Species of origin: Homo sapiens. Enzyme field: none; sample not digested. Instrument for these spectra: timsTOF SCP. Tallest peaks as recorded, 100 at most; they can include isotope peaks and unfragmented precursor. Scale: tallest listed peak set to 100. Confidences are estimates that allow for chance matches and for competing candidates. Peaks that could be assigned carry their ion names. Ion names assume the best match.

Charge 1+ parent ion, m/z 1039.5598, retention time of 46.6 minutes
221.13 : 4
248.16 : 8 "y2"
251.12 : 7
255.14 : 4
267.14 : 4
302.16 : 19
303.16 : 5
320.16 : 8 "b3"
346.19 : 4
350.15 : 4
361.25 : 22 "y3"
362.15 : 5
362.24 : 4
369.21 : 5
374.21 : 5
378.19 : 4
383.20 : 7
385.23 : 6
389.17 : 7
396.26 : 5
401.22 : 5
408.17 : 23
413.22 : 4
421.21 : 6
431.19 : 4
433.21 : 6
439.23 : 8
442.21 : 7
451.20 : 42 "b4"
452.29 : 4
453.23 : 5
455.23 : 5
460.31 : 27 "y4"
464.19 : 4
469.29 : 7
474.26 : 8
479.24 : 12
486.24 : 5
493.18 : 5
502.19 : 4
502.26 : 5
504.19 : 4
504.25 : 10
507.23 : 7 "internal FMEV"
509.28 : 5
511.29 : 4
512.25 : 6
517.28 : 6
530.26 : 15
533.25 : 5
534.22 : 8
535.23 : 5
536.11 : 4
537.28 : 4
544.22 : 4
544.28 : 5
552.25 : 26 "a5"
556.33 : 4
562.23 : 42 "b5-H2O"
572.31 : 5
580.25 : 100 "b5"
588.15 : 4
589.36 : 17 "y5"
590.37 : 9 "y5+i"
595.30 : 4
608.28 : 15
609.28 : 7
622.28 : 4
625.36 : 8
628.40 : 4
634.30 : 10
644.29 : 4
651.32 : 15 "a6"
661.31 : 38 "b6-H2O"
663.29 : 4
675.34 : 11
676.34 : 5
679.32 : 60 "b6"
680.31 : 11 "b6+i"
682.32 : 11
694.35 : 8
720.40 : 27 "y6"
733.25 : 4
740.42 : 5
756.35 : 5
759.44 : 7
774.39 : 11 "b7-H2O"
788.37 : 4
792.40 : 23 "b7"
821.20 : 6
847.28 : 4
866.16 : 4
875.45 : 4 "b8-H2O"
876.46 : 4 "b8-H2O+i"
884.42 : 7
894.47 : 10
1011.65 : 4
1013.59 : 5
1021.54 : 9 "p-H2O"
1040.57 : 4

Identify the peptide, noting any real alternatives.
ATFMEVLTK
Confidence in the match: high

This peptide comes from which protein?
Neurofibromin (NF1, P21359), residues 1177 to 1185.

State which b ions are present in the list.
b3, b4, b5, b6 and b7.

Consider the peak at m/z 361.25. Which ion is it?
Ion y3 is the peak at m/z 361.25: the last 3 residues (LTK), charge 1+.

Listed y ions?
y2, y3, y4, y5 and y6.